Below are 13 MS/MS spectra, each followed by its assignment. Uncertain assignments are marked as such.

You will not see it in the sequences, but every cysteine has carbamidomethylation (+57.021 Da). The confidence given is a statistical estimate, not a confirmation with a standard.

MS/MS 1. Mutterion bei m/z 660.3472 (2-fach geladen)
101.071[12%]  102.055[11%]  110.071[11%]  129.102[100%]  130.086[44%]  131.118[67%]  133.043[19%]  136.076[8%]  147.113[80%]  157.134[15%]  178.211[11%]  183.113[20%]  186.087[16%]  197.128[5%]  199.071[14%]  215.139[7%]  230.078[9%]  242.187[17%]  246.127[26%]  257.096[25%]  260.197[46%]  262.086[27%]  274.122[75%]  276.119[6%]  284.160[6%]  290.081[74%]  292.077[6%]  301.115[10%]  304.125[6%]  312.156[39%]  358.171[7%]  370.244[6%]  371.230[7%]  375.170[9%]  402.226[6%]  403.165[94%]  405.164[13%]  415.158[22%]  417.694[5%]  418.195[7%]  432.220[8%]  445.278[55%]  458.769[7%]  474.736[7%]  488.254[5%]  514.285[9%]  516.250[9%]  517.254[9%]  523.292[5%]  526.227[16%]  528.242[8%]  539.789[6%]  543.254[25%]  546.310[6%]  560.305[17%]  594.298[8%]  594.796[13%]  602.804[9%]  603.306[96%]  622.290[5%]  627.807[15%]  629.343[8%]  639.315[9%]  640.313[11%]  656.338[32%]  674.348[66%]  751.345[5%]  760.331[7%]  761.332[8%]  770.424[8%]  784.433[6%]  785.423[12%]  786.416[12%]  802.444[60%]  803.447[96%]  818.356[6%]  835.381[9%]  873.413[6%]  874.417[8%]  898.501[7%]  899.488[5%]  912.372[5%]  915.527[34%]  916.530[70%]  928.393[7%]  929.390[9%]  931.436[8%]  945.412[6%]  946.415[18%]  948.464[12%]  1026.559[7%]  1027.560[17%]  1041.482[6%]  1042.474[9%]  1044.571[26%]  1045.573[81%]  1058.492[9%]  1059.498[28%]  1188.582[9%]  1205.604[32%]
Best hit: ICEIKNDGQIK isolated at M+2
Match probability: 0.99
What each peak is: imm(Q) 101.071 | imm(E) 102.055 | y1-H2O 129.102 | y1-NH3 130.086 | imm(C(cam)) 133.043 | y1 147.113 | y2-H2O 242.187 | a2 246.127 | y2 260.197 | b2 274.122 | int. DGQ 301.115 | int. KND 358.171 | y3-H2O 370.244 | y3-NH3 371.230 | a3 375.170 | b3 403.165 | int. NDGQ 415.158 | y4 445.278 | a4 488.254 | b4 516.250 | b4 13C 517.254 | y5 560.305 | y10++ 602.804 | y10++ 13C 603.306 | y6-H2O 656.338 | y6 674.348 | y7-H2O 784.433 | y7-NH3 785.423 | y7-NH3 13C 786.416 | y7 802.444 | y7 13C 803.447 | b7 873.413 | b7 13C 874.417 | y8-NH3 898.501 | y8 915.527 | y8 13C 916.530 | y9-H2O 1026.559 | y9-H2O 13C 1027.560 | y9 1044.571 | y9 13C 1045.573 | b9 1058.492 | b9 13C 1059.498

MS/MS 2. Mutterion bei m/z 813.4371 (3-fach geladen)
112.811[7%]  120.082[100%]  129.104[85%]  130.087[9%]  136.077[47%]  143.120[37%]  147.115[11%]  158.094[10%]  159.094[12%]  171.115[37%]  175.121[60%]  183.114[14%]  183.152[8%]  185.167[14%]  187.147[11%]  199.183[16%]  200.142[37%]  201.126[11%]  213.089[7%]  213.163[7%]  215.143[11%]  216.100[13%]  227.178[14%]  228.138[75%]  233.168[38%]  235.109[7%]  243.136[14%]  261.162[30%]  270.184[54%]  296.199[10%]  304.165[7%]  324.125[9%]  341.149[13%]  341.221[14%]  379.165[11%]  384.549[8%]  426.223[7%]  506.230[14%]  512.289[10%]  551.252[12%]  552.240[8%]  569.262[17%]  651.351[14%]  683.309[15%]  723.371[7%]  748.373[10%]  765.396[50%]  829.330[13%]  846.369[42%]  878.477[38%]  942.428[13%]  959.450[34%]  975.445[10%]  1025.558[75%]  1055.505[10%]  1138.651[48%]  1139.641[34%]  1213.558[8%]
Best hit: NPENLDYLLNILFLNSFLER isolated at M+1
Match probability: 0.75
Other contenders: NPENLDYLLN[Deamidated]ILFLNSFLER 0.15
Either deamidation, or the instrument picked a heavier isotope.
What each peak is (top candidate): imm(F) 120.082 | imm(Y) 136.077 | y1-NH3 158.094 | y1 175.121 | int. LL-CO 199.183 | int. NL-CO 200.142 | int. LE-CO 215.143 | int. LL 227.178 | int. NL 228.138 | int. LF-CO 233.168 | int. SF 235.109 | int. LE 243.136 | int. LF 261.162 | y2 304.165 | b3-NH3 324.125 | b3 341.149 | int. LLN 341.221 | int. NLDY 506.230 | b5-NH3 551.252 | int. PENLD 569.262 | y5 651.351 | b6 683.309 | y6-NH3 748.373 | y6 765.396 | b7-NH3 829.330 | b7 846.369 | y7 878.477 | b8-NH3 942.428 | b8 959.450 | y8 1025.558 | b9-NH3 1055.505 | y9 1138.651 | y9 13C 1139.641

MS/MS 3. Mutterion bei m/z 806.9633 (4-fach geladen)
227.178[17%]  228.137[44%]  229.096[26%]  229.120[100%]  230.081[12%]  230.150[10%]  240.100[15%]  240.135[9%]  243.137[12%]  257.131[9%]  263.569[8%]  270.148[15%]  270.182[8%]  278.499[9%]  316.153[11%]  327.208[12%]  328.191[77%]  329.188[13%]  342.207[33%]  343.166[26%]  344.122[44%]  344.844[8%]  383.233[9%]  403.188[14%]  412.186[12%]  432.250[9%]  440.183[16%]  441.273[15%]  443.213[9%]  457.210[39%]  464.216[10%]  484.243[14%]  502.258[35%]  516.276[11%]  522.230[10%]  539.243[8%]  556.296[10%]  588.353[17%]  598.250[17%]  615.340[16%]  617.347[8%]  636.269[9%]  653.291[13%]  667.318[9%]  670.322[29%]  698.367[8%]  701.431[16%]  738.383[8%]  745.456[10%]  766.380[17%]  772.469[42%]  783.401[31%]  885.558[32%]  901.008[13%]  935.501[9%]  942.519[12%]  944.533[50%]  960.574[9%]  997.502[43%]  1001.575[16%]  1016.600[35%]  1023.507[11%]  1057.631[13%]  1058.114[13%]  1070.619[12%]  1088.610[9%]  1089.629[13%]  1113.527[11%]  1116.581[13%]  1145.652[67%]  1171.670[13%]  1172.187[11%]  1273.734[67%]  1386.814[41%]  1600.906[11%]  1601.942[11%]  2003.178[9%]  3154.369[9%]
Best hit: VNINNDLVDLLLSSLDVIKEMLALRIDGK isolated at M+1
Match probability: 0.90
What each peak is: int. SLD 316.153 | b3 327.208 | int. DLV 328.191 | int. DLV 13C 329.188 | y6-H2O++ 342.207 | int. NDL 343.166 | int. NND 344.122 | int. SSLD 403.188 | y4 432.250 | int. LVDL 441.273 | int. DLVD 443.213 | int. INND 457.210 | y5 588.353 | b6-NH3 653.291 | b6 670.322 | y6 701.431 | b7-NH3 766.380 | y7 772.469 | b7 783.401 | y8 885.558 | y16++ 901.008 | y17++ 944.533 | b9 997.502 | y9 1016.600 | y19++ 1057.631 | y10 1145.652 | y21++ 1171.670 | y21++ 13C 1172.187 | y11 1273.734 | y12 1386.814 | y14 1600.906

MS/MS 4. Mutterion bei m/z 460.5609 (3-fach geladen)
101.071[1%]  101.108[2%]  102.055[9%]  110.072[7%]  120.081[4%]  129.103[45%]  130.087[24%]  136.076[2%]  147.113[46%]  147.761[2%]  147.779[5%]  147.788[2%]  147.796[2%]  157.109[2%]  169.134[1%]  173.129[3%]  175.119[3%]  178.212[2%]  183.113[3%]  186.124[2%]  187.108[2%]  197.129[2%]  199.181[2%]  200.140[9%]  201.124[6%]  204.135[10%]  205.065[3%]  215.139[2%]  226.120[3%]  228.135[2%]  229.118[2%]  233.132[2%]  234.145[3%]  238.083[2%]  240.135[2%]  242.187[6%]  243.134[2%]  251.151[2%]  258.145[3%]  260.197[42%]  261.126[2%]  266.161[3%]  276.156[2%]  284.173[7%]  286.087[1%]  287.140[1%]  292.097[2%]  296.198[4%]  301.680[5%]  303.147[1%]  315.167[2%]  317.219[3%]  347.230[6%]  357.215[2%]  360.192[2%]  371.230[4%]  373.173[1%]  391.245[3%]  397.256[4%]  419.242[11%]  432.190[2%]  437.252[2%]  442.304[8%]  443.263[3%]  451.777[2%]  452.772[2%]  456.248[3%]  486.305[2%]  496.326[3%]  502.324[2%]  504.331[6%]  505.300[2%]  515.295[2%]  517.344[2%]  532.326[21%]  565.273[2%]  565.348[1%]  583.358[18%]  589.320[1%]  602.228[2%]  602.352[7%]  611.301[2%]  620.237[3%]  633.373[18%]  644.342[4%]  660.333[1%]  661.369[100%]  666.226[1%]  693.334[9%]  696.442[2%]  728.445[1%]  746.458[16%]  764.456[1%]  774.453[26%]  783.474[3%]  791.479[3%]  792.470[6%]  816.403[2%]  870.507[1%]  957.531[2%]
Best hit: M[Oxidation]GSMSSSISVLHK
Match probability: 0.95
Other contenders: MGSM[Oxidation]SSSISVLHK 0.05
The site of the modification is ambiguous.
What each peak is (top candidate): imm(K) 101.108 | imm(H) 110.072 | y1-H2O 129.103 | y1-NH3 130.087 | y1 147.113 | b2 205.065 | y2-H2O 266.161 | y2 284.173 | b3 292.097 | y3 397.256 | y4 496.326 | y5-H2O 565.348 | y5 583.358 | b7-CH4SO 620.237 | b7-H2O 666.226 | y6 696.442 | y7 783.474 | y8 870.507 | y9 957.531

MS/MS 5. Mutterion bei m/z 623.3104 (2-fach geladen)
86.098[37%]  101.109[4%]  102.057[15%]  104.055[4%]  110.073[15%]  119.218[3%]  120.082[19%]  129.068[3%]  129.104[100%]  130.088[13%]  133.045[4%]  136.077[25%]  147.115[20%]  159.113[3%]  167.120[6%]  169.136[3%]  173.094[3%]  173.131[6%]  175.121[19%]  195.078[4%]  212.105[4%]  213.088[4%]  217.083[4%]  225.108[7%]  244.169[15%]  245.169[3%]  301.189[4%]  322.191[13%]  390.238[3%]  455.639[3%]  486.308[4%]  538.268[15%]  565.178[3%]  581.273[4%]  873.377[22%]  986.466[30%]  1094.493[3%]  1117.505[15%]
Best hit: none found

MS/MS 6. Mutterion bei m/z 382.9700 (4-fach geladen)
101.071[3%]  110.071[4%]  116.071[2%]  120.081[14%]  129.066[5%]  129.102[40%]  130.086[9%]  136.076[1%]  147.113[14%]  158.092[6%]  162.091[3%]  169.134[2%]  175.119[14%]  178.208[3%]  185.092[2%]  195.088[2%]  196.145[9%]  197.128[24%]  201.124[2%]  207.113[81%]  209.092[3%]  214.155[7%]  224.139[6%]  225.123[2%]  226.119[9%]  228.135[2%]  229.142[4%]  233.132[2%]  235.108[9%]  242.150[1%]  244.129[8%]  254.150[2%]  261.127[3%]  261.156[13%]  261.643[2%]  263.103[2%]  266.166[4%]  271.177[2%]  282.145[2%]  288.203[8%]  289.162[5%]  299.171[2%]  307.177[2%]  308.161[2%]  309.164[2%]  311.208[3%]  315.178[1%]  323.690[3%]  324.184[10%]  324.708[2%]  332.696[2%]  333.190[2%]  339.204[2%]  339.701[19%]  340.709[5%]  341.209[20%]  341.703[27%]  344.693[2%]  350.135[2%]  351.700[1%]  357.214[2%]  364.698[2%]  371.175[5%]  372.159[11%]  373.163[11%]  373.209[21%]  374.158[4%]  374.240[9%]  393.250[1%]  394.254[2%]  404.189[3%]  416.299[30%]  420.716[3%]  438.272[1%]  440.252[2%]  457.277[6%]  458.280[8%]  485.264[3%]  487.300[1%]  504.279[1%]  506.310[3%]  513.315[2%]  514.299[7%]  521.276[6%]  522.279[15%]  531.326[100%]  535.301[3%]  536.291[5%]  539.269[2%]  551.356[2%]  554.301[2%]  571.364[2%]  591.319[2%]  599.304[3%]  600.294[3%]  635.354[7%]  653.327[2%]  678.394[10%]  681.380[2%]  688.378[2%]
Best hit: no confident match

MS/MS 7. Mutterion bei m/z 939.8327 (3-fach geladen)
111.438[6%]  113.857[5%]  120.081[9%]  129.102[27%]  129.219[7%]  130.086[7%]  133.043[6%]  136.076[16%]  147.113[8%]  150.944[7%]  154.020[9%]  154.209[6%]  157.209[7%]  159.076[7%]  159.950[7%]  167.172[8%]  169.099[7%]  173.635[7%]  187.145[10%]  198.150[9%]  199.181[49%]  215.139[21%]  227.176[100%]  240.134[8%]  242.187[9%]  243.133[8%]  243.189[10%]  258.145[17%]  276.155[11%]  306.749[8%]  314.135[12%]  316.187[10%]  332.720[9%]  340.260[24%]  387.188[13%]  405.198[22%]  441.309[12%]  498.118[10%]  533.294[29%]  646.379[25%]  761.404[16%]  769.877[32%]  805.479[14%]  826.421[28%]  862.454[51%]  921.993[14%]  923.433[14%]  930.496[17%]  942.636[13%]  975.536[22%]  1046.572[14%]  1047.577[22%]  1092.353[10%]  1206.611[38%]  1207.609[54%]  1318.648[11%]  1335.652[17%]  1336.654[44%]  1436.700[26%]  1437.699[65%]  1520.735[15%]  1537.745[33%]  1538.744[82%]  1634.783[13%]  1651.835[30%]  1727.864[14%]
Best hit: none found

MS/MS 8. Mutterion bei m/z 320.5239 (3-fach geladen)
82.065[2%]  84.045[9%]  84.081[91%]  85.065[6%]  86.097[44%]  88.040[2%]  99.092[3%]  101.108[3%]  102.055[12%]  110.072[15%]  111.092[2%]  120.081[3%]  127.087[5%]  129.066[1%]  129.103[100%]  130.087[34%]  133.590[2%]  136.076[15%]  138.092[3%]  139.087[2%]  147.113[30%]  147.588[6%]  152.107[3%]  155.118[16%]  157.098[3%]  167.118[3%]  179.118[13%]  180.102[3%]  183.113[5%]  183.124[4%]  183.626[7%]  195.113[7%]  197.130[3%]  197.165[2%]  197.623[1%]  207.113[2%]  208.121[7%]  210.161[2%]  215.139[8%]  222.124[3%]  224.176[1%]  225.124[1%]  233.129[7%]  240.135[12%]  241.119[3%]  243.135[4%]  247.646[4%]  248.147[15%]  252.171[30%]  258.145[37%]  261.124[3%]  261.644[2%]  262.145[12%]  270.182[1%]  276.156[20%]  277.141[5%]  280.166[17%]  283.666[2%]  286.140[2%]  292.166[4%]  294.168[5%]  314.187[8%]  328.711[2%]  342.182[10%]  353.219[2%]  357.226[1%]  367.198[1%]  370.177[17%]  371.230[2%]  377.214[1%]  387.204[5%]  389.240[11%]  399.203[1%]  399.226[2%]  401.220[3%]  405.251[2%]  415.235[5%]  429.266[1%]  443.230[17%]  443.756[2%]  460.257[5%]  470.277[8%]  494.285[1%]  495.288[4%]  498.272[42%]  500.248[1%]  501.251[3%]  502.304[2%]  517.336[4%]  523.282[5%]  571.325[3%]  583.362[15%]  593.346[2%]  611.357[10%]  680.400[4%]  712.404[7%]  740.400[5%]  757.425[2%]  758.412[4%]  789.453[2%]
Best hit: KELVLN[Deamidated]SR
Match probability: 0.80
Other contenders: KELVLNSR isolated at M+1 0.10
Either deamidation, or the instrument picked a heavier isotope.
What each peak is (top candidate): imm(E-H2O) 84.045 | imm(K-NH3) 84.081 | imm(L/I) 86.097 | a1 101.108 | imm(E) 102.055 | b2-H2O 240.135 | b2-NH3 241.119 | b2 258.145 | y2 262.145 | b3-H2O 353.219 | b3 371.230 | y5-H2O 571.325 | b5 583.362 | b6-H2O 680.400

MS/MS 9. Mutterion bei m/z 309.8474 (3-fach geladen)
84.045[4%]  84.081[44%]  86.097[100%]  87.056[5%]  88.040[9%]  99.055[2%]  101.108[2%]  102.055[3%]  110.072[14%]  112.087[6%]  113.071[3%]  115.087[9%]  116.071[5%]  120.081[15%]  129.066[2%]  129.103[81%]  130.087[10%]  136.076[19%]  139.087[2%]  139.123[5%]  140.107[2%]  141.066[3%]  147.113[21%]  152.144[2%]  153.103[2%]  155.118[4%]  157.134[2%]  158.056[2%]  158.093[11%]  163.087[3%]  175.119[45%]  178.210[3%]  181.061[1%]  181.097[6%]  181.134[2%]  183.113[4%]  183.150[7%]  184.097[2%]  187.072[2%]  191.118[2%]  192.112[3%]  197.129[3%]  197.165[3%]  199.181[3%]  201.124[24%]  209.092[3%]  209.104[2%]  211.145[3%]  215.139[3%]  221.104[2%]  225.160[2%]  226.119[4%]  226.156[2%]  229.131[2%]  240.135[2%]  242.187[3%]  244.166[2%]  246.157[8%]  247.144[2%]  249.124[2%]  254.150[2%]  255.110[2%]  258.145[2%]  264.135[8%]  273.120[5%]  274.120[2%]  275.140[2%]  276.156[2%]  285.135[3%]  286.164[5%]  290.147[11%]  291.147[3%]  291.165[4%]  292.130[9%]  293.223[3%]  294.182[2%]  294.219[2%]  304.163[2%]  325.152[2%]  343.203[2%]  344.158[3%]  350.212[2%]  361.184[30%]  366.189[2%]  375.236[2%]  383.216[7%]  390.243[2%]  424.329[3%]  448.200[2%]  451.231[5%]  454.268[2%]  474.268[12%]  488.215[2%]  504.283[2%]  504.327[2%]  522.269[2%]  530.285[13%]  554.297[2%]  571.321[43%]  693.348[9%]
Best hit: N[Deamidated]IKPLADR
Match probability: 0.99
What each peak is: imm(K-NH3) 84.081 | imm(L/I) 86.097 | a1 88.040 | imm(K) 101.108 | imm(R-NH3) 112.087 | y1-NH3 158.093 | y1 175.119 | y3++ 181.097 | int. PL-CO 183.150 | int. AD 187.072 | a2 201.124 | int. PL 211.145 | int. KP 226.156 | int. IK 242.187 | y2-NH3 273.120 | y2-NH3 13C 274.120 | y5++ 286.164 | y2 290.147 | y2 13C 291.147 | y3-NH3 344.158 | y6++ 350.212 | y3 361.184 | b4 454.268 | y4 474.268 | y5-NH3 554.297 | y5 571.321

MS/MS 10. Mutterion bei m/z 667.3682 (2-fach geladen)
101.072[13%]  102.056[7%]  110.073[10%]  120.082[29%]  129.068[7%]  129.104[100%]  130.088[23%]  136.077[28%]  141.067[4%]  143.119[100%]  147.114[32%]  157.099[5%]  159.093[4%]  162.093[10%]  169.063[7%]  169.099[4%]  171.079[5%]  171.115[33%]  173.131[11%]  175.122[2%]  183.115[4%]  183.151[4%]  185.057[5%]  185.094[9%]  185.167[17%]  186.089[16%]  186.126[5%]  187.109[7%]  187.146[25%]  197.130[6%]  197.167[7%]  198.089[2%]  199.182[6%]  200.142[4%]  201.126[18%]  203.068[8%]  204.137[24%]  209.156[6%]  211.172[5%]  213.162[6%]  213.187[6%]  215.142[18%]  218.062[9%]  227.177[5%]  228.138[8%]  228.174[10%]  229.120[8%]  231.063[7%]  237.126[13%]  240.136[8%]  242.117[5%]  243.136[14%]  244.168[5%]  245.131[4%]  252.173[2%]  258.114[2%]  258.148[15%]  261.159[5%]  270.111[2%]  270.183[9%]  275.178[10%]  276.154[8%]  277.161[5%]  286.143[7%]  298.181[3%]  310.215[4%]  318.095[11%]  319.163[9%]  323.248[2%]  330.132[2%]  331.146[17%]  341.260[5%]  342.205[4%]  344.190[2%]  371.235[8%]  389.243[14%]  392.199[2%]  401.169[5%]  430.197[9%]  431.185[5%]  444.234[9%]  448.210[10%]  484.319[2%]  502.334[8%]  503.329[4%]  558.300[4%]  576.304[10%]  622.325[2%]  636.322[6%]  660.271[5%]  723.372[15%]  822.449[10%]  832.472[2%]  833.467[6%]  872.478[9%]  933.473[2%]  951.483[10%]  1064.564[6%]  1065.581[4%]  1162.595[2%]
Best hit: GIVDLIFKAN[Deamidated]N[Deamidated]K
Match probability: 0.95
What each peak is: imm(F) 120.082 | y1-H2O 129.104 | y1-NH3 130.088 | a2 143.119 | y1 147.114 | b2 171.115 | b3-H2O 252.173 | b3 270.183 | int. DLI 342.205 | y4-H2O 430.197 | y4-NH3 431.185 | y4 448.210 | y5 576.304 | y6 723.372 | y9 1064.564 | y9 13C 1065.581

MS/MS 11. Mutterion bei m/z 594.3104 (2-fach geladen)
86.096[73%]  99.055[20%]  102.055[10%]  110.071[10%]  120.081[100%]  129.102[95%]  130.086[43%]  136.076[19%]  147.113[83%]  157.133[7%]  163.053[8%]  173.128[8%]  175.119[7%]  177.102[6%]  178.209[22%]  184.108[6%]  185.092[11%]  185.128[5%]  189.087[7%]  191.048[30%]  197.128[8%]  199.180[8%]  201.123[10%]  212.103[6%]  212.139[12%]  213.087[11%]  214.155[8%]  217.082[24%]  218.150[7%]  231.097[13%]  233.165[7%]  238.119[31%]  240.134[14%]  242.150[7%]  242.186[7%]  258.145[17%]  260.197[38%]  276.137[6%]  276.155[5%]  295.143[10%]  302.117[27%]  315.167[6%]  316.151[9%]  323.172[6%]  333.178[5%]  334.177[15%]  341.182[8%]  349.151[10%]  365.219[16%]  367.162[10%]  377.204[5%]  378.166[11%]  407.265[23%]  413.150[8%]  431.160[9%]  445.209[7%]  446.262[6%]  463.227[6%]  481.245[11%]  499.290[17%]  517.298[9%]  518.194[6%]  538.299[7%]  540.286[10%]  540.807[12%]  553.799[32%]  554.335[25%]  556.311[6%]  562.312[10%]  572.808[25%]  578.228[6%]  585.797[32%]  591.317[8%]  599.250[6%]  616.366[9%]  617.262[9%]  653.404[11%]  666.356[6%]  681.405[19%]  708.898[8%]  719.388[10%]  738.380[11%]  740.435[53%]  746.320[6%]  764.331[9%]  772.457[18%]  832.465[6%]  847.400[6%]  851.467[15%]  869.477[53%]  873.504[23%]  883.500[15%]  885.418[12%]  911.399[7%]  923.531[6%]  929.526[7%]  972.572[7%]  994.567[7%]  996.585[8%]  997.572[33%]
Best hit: [Acetyl]-M[Oxidation]KESVFFIK isolated at M+1
Match probability: 0.90
What each peak is: imm(L/I) 86.096 | imm(E) 102.055 | imm(F) 120.081 | y1-H2O 129.102 | y1-NH3 130.086 | y1 147.113 | y2-H2O 242.186 | y2 260.197 | int. ESV 316.151 | int. SVF 334.177 | y3 407.265 | int. SVFF 481.245 | y8++ 499.290 | y4 554.335 | y5 653.404 | y6 740.435 | y7-H2O 851.467 | y7 869.477 | y8 997.572

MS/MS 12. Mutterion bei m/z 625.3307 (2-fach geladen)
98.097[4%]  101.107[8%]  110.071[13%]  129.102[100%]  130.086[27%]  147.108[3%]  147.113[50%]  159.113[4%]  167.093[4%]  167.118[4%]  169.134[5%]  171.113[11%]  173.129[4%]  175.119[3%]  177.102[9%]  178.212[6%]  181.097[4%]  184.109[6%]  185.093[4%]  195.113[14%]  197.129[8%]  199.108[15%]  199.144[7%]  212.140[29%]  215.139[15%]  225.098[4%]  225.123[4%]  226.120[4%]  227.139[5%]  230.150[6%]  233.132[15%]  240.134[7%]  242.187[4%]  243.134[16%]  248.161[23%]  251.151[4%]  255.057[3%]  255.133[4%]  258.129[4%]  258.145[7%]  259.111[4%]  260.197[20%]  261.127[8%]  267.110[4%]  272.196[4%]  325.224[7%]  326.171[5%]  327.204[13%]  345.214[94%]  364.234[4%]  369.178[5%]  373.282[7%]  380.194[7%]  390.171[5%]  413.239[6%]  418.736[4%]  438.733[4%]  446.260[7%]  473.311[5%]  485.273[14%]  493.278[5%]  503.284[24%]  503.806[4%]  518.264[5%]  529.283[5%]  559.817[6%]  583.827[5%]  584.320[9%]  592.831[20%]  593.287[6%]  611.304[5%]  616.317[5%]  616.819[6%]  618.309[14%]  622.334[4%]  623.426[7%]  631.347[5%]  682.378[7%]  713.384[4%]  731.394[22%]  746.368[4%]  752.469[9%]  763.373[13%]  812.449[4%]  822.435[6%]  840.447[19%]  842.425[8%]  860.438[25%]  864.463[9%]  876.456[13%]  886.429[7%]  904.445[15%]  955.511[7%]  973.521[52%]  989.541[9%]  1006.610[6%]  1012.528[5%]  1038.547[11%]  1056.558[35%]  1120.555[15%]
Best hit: KM[Oxidation]LELDGTPTK isolated at M+1
Match probability: 0.99
What each peak is: a1 101.107 | y1-H2O 129.102 | y1-NH3 130.086 | y1 147.113 | int. TP-CO 171.113 | int. TP-H2O 181.097 | int. TP 199.108 | b2-CH4SO 212.140 | int. LE-CO 215.139 | int. LE-H2O 225.123 | y2-H2O 230.150 | int. M[Oxidation]L-CO 233.132 | int. LE 243.134 | y2 248.161 | b2-H2O 258.129 | b2-NH3 259.111 | int. M[Oxidation]L 261.127 | b3-CH4SO 325.224 | y3-H2O 327.204 | y3 345.214 | int. M[Oxidation]LE 390.171 | y4 446.260 | y5-H2O 485.273 | y5 503.284 | b4 518.264 | precursor-CH4SO++ 592.831 | precursor-NH3++ 616.317 | precursor-NH3++ 13C 616.819 | y6 618.309 | b5 631.347 | b6-CH4SO 682.378 | y7-H2O 713.384 | y7 731.394 | b6 746.368 | b8-CH4SO 840.447 | y8-H2O 842.425 | y8 860.438 | a8 876.456 | b8-H2O 886.429 | b8 904.445 | y9-H2O 955.511 | y9 973.521 | b10-CH4SO 1038.547 | y10-CH4SO 1056.558 | y10 1120.555

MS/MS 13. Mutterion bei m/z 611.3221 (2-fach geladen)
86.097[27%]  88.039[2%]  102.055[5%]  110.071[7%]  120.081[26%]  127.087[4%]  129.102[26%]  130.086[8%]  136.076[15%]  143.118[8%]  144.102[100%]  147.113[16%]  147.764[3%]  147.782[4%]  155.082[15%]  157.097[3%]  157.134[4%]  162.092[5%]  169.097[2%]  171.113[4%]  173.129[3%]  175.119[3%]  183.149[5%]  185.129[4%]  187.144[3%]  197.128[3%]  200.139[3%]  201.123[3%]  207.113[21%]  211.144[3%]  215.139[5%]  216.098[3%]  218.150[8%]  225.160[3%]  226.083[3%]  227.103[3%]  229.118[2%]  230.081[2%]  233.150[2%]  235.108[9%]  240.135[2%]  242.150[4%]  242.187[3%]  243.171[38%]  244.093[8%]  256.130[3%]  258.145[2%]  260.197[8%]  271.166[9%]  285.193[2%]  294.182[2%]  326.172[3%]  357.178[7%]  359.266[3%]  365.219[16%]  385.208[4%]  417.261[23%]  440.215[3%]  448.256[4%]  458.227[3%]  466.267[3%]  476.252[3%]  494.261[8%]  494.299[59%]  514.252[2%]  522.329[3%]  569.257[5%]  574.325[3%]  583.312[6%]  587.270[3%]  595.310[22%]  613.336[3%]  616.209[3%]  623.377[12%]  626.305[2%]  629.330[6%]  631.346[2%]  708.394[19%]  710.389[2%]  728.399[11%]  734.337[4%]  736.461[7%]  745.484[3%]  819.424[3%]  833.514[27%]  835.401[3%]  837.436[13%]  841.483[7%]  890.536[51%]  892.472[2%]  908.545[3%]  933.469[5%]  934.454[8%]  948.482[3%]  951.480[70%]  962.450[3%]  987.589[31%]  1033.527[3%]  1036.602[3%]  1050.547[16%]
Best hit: LDVGEVN[Deamidated]YAIK
Match probability: 0.99
What each peak is: imm(L/I) 86.097 | imm(D) 88.039 | imm(E) 102.055 | y1-H2O 129.102 | y1-NH3 130.086 | imm(Y) 136.076 | y1 147.113 | a2 201.123 | b2 229.118 | y2-H2O 242.187 | y2-NH3 243.171 | y2 260.197 | b4 385.208 | y4 494.299 | b5 514.252 | b6-H2O 595.310 | y6 708.394 | y7-H2O 819.424 | y7 837.436 | a9 934.454 | b9 962.450

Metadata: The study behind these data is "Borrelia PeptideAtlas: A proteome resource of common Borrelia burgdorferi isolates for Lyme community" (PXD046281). Source species: Borreliella burgdorferi.